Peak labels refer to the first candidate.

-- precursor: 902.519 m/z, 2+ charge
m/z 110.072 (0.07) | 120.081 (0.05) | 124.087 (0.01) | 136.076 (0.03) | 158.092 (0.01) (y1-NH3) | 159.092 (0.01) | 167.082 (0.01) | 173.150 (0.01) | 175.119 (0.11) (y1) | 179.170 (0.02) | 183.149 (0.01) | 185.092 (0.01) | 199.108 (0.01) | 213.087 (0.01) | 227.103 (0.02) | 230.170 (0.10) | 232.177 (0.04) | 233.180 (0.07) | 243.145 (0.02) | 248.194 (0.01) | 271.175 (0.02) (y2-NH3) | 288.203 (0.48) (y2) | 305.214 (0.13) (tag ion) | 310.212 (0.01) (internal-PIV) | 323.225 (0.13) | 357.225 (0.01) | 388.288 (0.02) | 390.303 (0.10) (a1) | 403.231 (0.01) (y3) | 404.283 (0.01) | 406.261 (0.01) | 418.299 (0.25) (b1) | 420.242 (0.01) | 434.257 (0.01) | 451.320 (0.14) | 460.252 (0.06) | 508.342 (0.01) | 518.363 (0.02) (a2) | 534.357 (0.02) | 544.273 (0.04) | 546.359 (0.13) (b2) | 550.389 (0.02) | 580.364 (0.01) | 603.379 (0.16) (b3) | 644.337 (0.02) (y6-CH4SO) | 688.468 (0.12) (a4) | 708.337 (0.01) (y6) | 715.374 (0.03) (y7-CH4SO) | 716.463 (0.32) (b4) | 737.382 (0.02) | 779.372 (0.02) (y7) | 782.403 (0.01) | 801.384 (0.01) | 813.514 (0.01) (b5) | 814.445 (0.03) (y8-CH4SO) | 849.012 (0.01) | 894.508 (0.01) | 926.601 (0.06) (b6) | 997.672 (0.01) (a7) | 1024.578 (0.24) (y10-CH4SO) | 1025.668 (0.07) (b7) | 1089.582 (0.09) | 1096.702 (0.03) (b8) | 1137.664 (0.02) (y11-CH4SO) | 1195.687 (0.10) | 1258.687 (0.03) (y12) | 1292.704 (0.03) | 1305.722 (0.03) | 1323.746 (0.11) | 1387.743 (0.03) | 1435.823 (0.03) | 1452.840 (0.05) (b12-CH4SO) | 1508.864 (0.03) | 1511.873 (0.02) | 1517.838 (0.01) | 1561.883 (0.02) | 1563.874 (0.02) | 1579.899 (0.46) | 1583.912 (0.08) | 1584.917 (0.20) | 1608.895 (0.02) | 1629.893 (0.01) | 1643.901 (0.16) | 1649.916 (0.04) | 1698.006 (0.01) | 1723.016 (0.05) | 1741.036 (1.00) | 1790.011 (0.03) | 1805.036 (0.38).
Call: (tmtpro)-LQGLPIVAGTM(ox)DIR 99%
Formula: C73[13C]7H139N19[15N]2O23S; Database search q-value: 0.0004; From protein: Copine-3 (LOC103058767, A0A9F2Q4K8); Protein positions: 7-20; Protein's organism: Python bivittatus; Measured neutral mass: 1803.023 Da

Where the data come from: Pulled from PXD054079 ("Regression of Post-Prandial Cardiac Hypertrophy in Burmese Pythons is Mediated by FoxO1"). The sample derives from Python bivittatus. Sample details: material: heart ventricle tissue; mixed: pooled feeding timepoints (TMT multiplex). The digestion used trypsin. The peptides were measured on Q Exactive HF-X. Fragment m/z values are singly charged equivalents where a charge could be assigned, and as recorded otherwise.